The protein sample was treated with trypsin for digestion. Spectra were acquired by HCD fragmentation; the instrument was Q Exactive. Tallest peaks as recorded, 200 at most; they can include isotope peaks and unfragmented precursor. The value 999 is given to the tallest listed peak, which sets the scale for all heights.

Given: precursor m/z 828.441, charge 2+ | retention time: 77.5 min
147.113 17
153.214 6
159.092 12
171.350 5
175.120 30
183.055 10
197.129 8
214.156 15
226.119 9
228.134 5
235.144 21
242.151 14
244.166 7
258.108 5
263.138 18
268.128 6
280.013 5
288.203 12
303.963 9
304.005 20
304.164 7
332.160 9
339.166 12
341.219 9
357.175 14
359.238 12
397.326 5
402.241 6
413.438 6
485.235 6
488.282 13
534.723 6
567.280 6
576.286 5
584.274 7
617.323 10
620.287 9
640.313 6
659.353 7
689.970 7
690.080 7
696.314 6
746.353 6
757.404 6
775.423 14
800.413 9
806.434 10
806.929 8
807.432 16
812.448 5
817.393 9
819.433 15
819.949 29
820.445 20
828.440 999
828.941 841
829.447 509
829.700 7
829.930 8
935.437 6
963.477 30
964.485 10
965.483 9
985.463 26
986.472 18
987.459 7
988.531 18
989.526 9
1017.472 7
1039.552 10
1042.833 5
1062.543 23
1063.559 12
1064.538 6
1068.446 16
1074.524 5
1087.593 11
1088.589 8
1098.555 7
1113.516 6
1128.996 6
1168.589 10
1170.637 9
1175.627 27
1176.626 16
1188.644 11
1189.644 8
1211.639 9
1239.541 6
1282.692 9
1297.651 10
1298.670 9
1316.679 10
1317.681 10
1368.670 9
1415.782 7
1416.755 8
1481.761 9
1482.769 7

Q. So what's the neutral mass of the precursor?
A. That works out to 1654.867 Da: (m/z − 1.00728) × 2.

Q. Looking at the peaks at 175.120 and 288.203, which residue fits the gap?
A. A difference of 113.083 is observed; it matches leucine or isoleucine (L/I), residue mass 113.084.

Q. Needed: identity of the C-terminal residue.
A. It is arginine (R).

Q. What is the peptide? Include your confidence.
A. [+42.0106]-AATAAGVGRLEEEALR, very strong

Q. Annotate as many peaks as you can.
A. y1 at 175.120, internal-AGV at 228.134, b3-H2O at 268.128, y2 at 288.203, b4-H2O at 339.166, b4 at 357.175, y3 at 359.238, b6 at 485.235, y4 at 488.282, b12-NH3++ at 576.286, y5 at 617.323, b13-H2O++ at 640.313, y6 at 746.353, precursor-H2O++ at 819.433, precursor++ at 828.440, precursor++ 13C at 828.941, precursor++ 13C2 at 829.447, b11 at 1039.552, b12 at 1168.589, y11-NH3 at 1211.639, y12-NH3 at 1282.692, b13 at 1297.651, b14 at 1368.670, b15 at 1481.761, b15 13C at 1482.769

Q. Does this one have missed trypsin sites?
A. Number missed: 1, directly after R9.